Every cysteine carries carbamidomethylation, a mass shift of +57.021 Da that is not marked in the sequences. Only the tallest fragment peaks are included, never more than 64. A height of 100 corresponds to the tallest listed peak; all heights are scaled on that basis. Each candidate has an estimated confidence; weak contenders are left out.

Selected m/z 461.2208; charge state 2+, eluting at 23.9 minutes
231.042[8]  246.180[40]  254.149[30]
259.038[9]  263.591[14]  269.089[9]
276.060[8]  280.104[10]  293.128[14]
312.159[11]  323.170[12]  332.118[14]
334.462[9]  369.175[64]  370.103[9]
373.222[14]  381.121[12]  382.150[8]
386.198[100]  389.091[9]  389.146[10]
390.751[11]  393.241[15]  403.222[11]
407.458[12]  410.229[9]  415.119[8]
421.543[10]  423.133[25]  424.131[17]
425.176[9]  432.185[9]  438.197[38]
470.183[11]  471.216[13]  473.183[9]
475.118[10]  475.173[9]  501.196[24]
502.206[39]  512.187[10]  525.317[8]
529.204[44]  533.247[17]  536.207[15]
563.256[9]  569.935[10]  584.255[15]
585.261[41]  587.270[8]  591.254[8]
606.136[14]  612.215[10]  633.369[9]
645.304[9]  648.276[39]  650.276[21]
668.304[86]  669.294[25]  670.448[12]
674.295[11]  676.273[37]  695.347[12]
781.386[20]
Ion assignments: y5 at 668.304 | b4 at 369.175 | b5 at 529.204 | y2 at 246.180 | a6 at 648.276 | b6 at 676.273 | b3 at 254.149 | int(DCF) at 423.133 | y6 at 781.386 | int(LDC) at 389.146
Putative peptide: GT(-18.01)LDCFVK
P(correct): 0.90
Competing matches: -
Modifications: dehydration on T2; Formula: C41H64N10O12S; Monoisotopic mass: 920.4426 Da; Explained intensity: 33%; Measured neutral mass: 920.427 Da; Residues whose order the peaks leave open: G1-T2, V7-K8

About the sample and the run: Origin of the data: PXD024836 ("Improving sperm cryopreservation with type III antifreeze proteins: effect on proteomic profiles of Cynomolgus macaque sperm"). Protein cleavage by trypsin. MS instrument: timsTOF Pro.